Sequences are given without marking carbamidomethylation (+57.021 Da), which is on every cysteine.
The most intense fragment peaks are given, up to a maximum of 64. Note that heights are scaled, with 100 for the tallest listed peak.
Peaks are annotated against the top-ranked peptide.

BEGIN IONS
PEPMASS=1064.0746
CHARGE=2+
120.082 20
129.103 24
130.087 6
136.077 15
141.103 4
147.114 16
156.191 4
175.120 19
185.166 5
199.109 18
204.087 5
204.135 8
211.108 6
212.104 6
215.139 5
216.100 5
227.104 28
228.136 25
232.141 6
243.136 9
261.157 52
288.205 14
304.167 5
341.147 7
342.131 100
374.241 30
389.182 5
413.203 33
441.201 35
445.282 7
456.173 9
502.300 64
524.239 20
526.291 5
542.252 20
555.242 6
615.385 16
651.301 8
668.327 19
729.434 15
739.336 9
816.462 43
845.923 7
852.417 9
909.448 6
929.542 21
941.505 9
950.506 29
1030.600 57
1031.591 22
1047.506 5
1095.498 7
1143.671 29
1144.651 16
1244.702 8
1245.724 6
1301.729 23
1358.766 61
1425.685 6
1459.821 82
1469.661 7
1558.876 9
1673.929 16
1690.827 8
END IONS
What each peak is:
y1-H2O: 129.10
y1-NH3: 130.09
y1: 147.11
int. PE-CO: 199.11
y2: 204.14
b2-NH3: 211.11
int. NP: 212.10
int. TI: 215.14
int. TGG: 216.10
int. PE: 227.10
b2: 228.14
y3: 261.16
int. NPE: 341.15
int. PED: 342.13
y4: 374.24
int. PEDV: 441.20
y5: 445.28
int. NPED: 456.17
y6: 502.30
y7: 615.39
b6-NH3: 651.30
b6: 668.33
y8: 729.43
y9: 816.46
y10: 929.54
y20-H2O(2+): 941.51
y20(2+): 950.51
y11: 1030.60
y12: 1143.67
y13: 1244.70
y14: 1301.73
y15: 1358.77
y16: 1459.82
y17: 1558.88
y18: 1673.93
Candidate peptides: {"LNPEDVTGGTITLSNIGAIGGK": "99%"}
Modifications: none | Formula: C91H155N25O33 | Calculated monoisotopic mass: 2126.1219 Da | Precursor mass error: +6.0 ppm | Intensity explained: 75% | Observed mass: 2126.135 Da

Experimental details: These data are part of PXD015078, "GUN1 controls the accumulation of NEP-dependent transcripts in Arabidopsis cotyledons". The sample analysed here came from Arabidopsis thaliana. Sample conditions: strain: Col-0; genotype: wild type; material: seedlings (cotyledons); treatment: none (no lincomycin); time: 6 days after sowing; extract: soluble protein fraction. The protein sample was treated with trypsin for digestion. Run on Q Exactive.